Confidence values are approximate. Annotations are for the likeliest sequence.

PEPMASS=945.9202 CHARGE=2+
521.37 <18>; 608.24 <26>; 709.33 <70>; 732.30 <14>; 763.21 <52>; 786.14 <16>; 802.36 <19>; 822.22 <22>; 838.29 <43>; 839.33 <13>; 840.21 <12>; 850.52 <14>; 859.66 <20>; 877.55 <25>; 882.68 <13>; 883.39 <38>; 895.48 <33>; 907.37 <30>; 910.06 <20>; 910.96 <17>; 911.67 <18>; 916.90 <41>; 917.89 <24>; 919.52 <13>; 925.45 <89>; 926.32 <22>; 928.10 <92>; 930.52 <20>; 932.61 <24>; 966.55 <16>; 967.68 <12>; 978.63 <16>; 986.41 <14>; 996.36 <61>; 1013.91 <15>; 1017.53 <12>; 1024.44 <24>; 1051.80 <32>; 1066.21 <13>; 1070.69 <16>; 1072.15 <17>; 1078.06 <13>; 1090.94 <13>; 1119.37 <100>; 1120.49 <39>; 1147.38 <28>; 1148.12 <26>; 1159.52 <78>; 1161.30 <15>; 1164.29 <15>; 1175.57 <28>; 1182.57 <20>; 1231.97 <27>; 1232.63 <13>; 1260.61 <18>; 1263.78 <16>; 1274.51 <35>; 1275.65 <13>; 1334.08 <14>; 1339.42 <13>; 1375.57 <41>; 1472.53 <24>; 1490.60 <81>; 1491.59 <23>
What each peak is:
- y(4)+, 521.37
- y(5)+, 608.24
- y(6)+, 709.33
- y(7)+, 838.29
- y(8)+, 925.45
- y(9)+, 996.36
- y(10)+, 1159.52
- y(11)+, 1274.51
- y(12)+, 1375.57
- y(13)+, 1490.60
- y(14)++, 802.36
- b(7)+, 732.30
- b(8)+, 895.48
- b(9)+, 966.55
- b(11)+, 1182.57
- y(8)-H2O+, 907.37
- y(7)+ 13C, 839.33
- y(8)+ 13C, 926.32
- b(9)+ 13C, 967.68
- y(11)+ 13C, 1275.65
- y(13)+ 13C, 1491.59
Rank 1: SSLIDTDYASETSNMTR
Confidence: near certain, 99%
Also possible: nothing close
PTMs: none | Calculated monoisotopic mass: 1889.8313 Da | Precursor mass error: -2.9 ppm | Share of listed intensity explained: 42% | Bond coverage: 11 of 16 | Precursor neutral mass: 1889.826 Da | Order not fixed by the main ion series: S1-L3, N14-R17

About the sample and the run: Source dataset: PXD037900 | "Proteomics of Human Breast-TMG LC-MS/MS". The study characterises the proteome of decellularized normal human breast tissue extracellular matrix and the tissue matrix gel hydrogel derived from it, to check that the hydrogel preserves native matrix proteins, especially collagens. Breast tissue from two mastectomy patients was decellularized, freeze-dried and analysed by LC-MS/MS. These runs cover the decellularized matrix samples. Sample details: organism: Homo sapiens; material: decellularized breast tissue extracellular matrix; method: nanoLC-MS/MS, LTQ-Orbitrap Elite. The protease used was trypsin. The experiment used CID for fragmentation. Fragment masses are of low resolution, good to about 0.5 m/z.